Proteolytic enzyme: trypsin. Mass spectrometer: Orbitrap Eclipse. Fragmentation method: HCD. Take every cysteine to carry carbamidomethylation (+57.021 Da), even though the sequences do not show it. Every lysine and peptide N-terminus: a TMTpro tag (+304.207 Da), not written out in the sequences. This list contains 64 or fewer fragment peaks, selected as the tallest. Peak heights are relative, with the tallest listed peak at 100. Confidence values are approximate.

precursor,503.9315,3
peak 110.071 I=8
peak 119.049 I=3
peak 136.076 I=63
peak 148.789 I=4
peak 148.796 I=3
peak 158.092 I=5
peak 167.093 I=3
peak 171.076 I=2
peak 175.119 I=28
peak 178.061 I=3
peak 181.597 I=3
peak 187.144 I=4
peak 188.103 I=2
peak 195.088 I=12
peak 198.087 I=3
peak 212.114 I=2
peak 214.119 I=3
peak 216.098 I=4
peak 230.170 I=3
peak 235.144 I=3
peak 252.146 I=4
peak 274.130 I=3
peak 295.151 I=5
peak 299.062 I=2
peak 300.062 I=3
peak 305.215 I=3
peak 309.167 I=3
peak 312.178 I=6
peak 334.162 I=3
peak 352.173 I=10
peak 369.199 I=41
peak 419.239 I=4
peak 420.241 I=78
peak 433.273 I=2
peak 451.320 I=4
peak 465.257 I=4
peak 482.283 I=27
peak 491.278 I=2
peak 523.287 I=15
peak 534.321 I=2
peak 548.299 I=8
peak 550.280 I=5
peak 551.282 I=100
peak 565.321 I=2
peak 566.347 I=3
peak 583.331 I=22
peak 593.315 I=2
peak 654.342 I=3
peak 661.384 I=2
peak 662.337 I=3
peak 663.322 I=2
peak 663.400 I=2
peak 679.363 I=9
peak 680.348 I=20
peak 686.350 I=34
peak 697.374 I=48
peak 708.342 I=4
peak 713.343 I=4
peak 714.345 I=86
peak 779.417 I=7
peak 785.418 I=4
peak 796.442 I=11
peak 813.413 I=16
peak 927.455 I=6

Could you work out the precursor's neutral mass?
Neutral mass = 3 × (m/z − 1.00728) = 1508.773 Da.

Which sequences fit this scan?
{"DMYVNTIGHR": "99%"}

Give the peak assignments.
110.071 immonium H
136.076 immonium Y
158.092 y1-17
167.093 internal GH-28
175.119 y1
188.103 internal NT-28
195.088 internal GH
198.087 internal NT-18
214.119 internal VN
216.098 internal NT
295.151 y2-17
305.215 tag ion
312.178 y2
352.173 y3-17
369.199 y3
420.241 b1
465.257 y4-17
482.283 y4
523.287 a2
551.282 b2
565.321 y5-18
583.331 y5
679.363 y6-18
680.348 y6-17
686.350 a3
697.374 y6
714.345 b3
779.417 y7-17
785.418 a4
796.442 y7
813.413 b4
927.455 b5